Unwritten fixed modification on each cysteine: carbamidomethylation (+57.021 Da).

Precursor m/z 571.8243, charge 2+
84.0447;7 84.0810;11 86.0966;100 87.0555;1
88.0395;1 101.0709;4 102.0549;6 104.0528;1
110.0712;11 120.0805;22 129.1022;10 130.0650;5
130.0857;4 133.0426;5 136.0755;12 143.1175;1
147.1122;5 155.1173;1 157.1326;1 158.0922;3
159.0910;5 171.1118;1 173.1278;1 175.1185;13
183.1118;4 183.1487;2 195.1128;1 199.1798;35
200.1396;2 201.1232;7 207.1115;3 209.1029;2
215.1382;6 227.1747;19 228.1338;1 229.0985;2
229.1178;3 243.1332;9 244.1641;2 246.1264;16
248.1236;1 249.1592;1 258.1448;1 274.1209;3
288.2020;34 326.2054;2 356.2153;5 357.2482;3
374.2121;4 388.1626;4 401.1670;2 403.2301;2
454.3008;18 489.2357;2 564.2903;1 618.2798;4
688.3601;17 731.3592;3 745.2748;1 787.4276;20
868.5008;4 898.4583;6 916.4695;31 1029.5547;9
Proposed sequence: ILEVDGIDLR
Confidence: 99%
PTMs: none
Share of listed intensity explained: 64%
Protein: MPDZ (MEDL_60735, A0A8S3V2I2)
Position in protein: 607-616
Organism: Mytilus edulis
Precursor neutral mass: 1141.634 Da
Fragment assignments: 175.1185 y_1, 288.2020 y_2, 403.2301 y_3, 688.3601 y_6, 787.4276 y_7, 916.4695 y_8, 1029.5547 y_9, 227.1747 b_2, 356.2153 b_3, 158.0922 y_1-NH3, 898.4583 y_8-H2O, 199.1798 a_2, 143.1175 internal GI-CO, 171.1118 internal GI, 201.1232 internal EV-CO, 215.1382 internal LE-CO, 229.1178 internal EV, 243.1332 internal LE, 401.1670 internal EVDG, 84.0447 Imm-E-H2O, 86.0966 Imm-L/I, 88.0395 Imm-D, 102.0549 Imm-E

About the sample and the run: The sample is from Mytilus edulis. Sample details: material: digestive gland mitochondria; extract: phosphoprotein enrichment; treatment: normoxic control. The sample was digested using trypsin. What were the spectra measured on? Q Exactive.